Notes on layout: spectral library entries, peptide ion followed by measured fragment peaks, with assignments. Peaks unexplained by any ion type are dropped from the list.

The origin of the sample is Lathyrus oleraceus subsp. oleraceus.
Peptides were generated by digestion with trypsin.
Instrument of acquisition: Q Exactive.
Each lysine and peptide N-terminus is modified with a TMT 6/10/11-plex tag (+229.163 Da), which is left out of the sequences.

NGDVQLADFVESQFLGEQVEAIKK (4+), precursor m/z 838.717
120.08 48 immonium F
230.17 58 cleaved tag
300.15 16 internal-LAD
315.13 6 internal-GEQ
316.15 8 internal-VES
344.21 6 b1
376.28 61 y1
428.21 5 internal-QLAD
516.26 55 b3
615.33 46 b4
733.53 12 y2
743.39 100 b5
856.47 47 b6
917.66 19 y4
927.51 20 b7
1042.54 70 b8
1046.70 23 y5
1145.76 16 y6
1189.61 12 b9
1273.82 9 y7
1459.90 48 y9
1572.97 32 y10
1720.05 16 y11
Reliability: very strong, 99%

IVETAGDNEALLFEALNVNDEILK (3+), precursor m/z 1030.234
120.08 7 immonium F
201.09 2 internal-EA
230.08 4 internal-DN
230.17 22 cleaved tag
233.16 4 internal-LF-CO
244.09 8 internal-NE
261.16 4 internal-LF
277.12 7 internal-FE
287.10 4 internal-GDN
299.17 2 internal-ALN
315.26 3 a1
343.25 6 b1
348.15 4 internal-FEA
359.12 3 internal-DNE
376.28 41 y1
442.32 9 b2
489.36 28 y2
571.37 14 b3
602.44 8 y3
654.40 3 b4-H2O
672.41 14 b4
713.48 3 y4-H2O
725.44 9 b5-H2O
731.49 7 y4
743.45 22 b5
800.47 8 b6
846.51 5 y5
897.49 2 b7-H2O
915.50 30 b7
943.53 3 y6-NH3
960.55 12 y6
1059.62 4 y7
1130.59 4 a9
1140.56 10 b9-H2O
1158.58 100 b9
1173.67 8 y8
1212.59 8 b10-NH3
1229.62 41 b10
1342.70 15 b11
Reliability: very strong, 99%

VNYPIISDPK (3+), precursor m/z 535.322
136.08 13 immonium Y
183.15 4 internal-PI-CO
201.12 1 internal-IS
211.14 2 internal-PI
230.17 23 cleaved tag
301.24 6 a1
329.24 12 b1
376.28 23 y1
415.29 4 a2
442.28 2 y6-H2O++
443.28 53 b2
473.33 100 y2
578.35 41 a3
588.36 2 y3
606.34 85 b3
675.39 5 y4
703.40 12 b4
788.49 13 a5
816.48 19 b5
Reliability: very strong, 99%

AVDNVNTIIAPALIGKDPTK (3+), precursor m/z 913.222
141.10 3 internal-AP-CO
169.10 10 internal-AP
198.09 7 internal-NT-H2O
214.12 4 internal-NV
216.10 6 internal-NT
230.08 3 internal-DN
230.17 63 cleaved tag
240.13 3 internal-APA
273.21 10 a1
282.18 10 internal-IAP
301.21 24 b1
329.14 3 internal-VDN
372.28 7 a2
376.28 22 y1
400.28 16 b2
473.30 5 internal-KD
477.32 3 y2
515.30 50 b3
530.31 10 internal-GKD
574.38 100 y3
601.35 3 a4
629.35 50 b4
643.40 4 internal-IGKD
689.40 8 y4
700.42 14 a5
728.41 49 b5
809.54 4 internal-PALIGK
842.45 28 b6
915.51 9 a7
925.49 43 b7-H2O
943.50 68 b7
1038.58 19 b8-H2O
1046.66 3 y5
1056.59 24 b8
1103.68 31 y6
1152.64 3 b9-NH3
1169.67 15 b9
1216.77 13 y7
1240.71 7 b10
1400.89 3 y9
1497.95 33 y10
1568.99 16 y11
Reliability: very strong, 99%